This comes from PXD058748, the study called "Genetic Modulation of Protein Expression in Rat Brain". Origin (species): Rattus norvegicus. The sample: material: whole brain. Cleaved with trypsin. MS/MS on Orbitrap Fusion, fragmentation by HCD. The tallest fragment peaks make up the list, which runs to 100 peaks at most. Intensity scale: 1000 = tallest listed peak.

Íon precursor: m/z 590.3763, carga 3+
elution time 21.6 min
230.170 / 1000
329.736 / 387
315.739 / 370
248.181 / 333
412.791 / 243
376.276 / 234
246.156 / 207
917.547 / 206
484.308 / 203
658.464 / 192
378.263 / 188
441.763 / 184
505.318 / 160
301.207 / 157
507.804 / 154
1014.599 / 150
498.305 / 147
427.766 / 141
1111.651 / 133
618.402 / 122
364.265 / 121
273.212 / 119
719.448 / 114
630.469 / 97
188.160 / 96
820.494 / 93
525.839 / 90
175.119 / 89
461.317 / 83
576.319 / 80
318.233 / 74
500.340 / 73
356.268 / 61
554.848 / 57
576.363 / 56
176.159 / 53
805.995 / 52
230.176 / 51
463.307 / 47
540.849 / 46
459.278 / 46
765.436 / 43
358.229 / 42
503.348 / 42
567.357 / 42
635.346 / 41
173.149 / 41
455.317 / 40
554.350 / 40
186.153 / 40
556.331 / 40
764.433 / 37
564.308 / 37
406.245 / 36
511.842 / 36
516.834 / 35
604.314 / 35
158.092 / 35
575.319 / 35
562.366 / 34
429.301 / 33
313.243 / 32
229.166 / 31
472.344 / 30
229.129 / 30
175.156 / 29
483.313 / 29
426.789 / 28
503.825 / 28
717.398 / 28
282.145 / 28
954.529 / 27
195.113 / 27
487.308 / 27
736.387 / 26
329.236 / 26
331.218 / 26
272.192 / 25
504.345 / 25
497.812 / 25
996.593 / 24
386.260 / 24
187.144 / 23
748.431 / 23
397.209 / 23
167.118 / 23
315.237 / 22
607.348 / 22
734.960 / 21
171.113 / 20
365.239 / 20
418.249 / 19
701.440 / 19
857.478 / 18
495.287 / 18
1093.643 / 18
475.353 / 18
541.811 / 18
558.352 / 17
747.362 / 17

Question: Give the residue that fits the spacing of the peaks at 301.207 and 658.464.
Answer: A residue mass of 357.258, that of lysine (K) with a TMT 6/10/11-plex tag, matches the observed gap of 357.257.

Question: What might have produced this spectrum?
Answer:
- [TMT6plex]-AK[TMT6plex]PPPTTLEK[TMT6plex] | 99%

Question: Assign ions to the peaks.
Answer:
- 230.170: intact tag
- 273.212: a(1)
- 301.207: b(1)
- 329.736: b(2)^2+
- 376.276: y(1)
- 378.263: b(3)^2+
- 397.209: int(PPTT)
- 426.789: b(4)^2+
- 459.278: y(6)^2+
- 487.308: y(2)-18
- 505.318: y(2)
- 507.804: y(7)^2+
- 516.834: b(6)-18^2+
- 525.839: b(6)^2+
- 556.331: y(8)^2+
- 567.357: b(7)-18^2+
- 576.363: b(7)^2+
- 607.348: int(PPPTTL)
- 618.402: y(3)
- 630.469: a(2)
- 658.464: b(2)
- 701.440: y(4)-18
- 719.448: y(4)
- 734.960: y(9)^2+
- 820.494: y(5)
- 917.547: y(6)
- 996.593: y(7)-18
- 1014.599: y(7)
- 1093.643: y(8)-18
- 1111.651: y(8)